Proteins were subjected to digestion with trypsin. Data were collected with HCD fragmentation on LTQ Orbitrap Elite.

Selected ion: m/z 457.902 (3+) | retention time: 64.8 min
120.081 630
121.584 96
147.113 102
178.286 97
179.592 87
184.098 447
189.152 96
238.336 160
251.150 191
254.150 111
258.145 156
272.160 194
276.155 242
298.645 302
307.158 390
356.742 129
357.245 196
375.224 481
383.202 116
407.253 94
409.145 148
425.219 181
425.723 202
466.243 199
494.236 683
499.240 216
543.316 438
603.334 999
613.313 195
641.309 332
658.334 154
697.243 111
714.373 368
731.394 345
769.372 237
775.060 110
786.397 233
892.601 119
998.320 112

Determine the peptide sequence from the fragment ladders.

In neutral form, the 3+ precursor at m/z 457.902 has a mass of 1370.684 Da.

y ladder, starting at 19.018 for water plus a proton, read from the C-terminus:
y1 147.113: +128.095 = K
y2 276.155: +129.042 = E
y3 375.224: +99.069 = V
y(n) 603.334: +228.110 = perhaps D + L/I, or E + V, or M + P (order unknown)
y(n) 731.394: +128.060 = Q
Taking the last y ion from MH+ leaves 640.30 = a gap (residues unknown)

With a proton (1.007) as the starting point, the b ladder from the N-terminus reads:
b2 251.150: +250.143 = perhaps H + L/I (order unknown)
b4 494.236: +243.086 = perhaps D + Q, or E + N, or G + W (order unknown)
b5 641.309: +147.073 = F

Reading, N- to C-terminus: <gap 250.143><gap 243.086>FQ<gap 228.110>VEK (unresolved stretches are given as masses).

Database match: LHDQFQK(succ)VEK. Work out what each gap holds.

250.143 = LH (calculated 250.143)
243.086 = DQ (calculated 243.086)
228.110 = K(succ) (calculated 228.111)
Its calculated mass is 1370.683 Da, and the precursor gives 1370.684.

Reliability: secure, 99%
Fragment annotation: 120.08 imm. F, 147.11 y1, 251.15 b2, 258.15 y2-H2O, 276.16 y2, 375.22 y3, 466.24 a4, 494.24 b4, 499.24 b7++, 603.33 y4, 613.31 a5, 641.31 b5, 714.37 y5-NH3, 731.39 y5